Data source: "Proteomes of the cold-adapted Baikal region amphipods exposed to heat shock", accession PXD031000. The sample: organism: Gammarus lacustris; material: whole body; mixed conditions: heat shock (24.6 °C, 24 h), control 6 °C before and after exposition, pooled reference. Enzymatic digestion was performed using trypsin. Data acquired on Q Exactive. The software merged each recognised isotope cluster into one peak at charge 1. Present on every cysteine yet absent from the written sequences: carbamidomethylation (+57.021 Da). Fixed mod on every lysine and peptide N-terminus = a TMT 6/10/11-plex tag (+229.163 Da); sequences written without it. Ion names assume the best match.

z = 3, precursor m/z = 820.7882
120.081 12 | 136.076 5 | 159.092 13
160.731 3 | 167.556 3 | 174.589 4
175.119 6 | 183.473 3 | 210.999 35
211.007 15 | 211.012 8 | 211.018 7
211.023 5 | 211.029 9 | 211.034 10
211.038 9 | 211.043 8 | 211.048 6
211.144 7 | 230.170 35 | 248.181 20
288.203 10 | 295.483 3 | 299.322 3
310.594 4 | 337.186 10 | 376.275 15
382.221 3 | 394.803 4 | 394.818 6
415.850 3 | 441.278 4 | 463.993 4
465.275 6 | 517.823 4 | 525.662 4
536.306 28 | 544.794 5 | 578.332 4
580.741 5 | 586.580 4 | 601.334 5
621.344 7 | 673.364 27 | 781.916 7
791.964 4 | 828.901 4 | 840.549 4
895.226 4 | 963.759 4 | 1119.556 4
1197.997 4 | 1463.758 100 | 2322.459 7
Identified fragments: no ion series assigned
Match: unassigned